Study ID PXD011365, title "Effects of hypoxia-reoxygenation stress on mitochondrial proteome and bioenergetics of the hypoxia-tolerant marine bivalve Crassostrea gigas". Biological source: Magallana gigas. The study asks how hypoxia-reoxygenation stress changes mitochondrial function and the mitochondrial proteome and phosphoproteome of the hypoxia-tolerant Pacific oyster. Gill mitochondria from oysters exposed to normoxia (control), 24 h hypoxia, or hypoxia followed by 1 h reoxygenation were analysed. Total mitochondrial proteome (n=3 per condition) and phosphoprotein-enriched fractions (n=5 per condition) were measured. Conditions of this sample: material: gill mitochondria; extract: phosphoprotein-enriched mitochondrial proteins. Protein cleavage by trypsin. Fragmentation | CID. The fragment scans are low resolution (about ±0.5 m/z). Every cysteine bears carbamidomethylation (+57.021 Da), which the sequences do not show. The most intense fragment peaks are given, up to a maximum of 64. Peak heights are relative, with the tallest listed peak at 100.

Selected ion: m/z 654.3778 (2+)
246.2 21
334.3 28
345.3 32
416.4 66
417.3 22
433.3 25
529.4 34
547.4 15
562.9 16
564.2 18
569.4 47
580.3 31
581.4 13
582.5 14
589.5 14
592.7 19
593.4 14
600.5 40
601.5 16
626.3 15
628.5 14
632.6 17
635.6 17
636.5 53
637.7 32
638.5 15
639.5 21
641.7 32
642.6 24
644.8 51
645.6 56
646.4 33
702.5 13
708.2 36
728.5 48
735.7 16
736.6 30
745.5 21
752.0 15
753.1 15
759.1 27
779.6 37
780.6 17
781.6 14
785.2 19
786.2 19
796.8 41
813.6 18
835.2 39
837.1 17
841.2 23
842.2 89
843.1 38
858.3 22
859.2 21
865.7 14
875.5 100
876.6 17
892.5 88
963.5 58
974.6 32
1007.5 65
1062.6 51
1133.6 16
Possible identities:
* GLYVFQALAVAR (almost certain)
Theoretical neutral mass: 1306.7398 Da
Backbone bonds with an ion: 10 of 11
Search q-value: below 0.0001
Stretches of unproven order: G1-L2
Labelled peaks:
m/z 875.5: y8
m/z 892.5: b8
m/z 416.4: y4
m/z 963.5: b9
m/z 645.6: precursor-H2O++
m/z 1062.6: b10
m/z 728.5: y7
m/z 569.4: y10++
m/z 600.5: y6
m/z 779.6: b7
m/z 529.4: y5
m/z 345.3: y3
m/z 974.6: y9
m/z 580.3: b5
m/z 334.3: b3
m/z 433.3: b4
m/z 417.3: y4 iso1
m/z 246.2: y2
m/z 876.6: y8 iso1
m/z 780.6: b7 iso1
m/z 1133.6: b11
m/z 601.5: y6 iso1
m/z 581.4: b5 iso1